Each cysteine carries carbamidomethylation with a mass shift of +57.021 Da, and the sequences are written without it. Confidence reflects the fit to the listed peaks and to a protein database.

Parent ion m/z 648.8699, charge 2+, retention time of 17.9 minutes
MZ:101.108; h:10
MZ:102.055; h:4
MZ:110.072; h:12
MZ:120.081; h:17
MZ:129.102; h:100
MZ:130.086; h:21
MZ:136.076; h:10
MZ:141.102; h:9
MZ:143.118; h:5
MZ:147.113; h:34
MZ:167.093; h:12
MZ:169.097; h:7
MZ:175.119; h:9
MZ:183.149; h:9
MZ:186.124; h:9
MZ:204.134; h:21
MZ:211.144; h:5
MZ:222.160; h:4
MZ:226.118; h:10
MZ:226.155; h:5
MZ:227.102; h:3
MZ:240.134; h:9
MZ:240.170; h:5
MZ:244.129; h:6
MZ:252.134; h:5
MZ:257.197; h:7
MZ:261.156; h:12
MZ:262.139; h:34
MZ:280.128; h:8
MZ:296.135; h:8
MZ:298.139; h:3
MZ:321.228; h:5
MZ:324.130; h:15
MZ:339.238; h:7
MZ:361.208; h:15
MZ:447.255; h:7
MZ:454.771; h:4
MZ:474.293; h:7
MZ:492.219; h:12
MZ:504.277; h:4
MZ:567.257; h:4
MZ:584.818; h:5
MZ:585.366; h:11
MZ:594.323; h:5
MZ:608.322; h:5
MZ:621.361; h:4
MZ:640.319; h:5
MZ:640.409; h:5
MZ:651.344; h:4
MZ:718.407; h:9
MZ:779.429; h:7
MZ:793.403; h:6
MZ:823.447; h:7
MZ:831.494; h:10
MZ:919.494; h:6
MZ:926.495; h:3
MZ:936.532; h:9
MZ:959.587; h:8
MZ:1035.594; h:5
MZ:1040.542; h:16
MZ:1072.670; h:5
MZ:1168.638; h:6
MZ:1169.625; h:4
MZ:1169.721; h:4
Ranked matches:
1) KKNFSAFIVDK (prob. 99%)
Elemental formula: C61H97N15O16
Bond coverage: 9 of 10
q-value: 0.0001
Protein: Acyl-CoA dehydrogenase, C-terminal domain protein (bcd, C7G575)
Position in protein: 183-193
Taxon: Roseburia intestinalis
Measured neutral mass: 1295.725 Da
Labelled peaks: 147.113 [y1] | 262.139 [y2] | 361.208 [y3] | 474.293 [y4] | 621.361 [y5] | 779.429 [y7] | 926.495 [y8] | 1040.542 [y9] | 1168.638 [y10] | 584.818 [y10++] | 257.197 [b2] | 823.447 [b7] | 936.532 [b8] | 1035.594 [b9] | 129.102 [y1-H2O] | 130.086 [y1-NH3] | 244.129 [y2-H2O] | 240.170 [b2-NH3] | 101.108 [a1] | 120.081 [imm F]

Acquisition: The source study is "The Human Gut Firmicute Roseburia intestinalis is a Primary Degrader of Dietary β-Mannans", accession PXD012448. Biological source: Roseburia intestinalis L1-82. Sample conditions: strain: L1-82; genome: PRJNA30005; medium: YCFA with 0.5% glucose; time: mid-exponential phase. The peptides come from proteins digested with trypsin. Fragmentation by HCD; spectra measured on Q Exactive.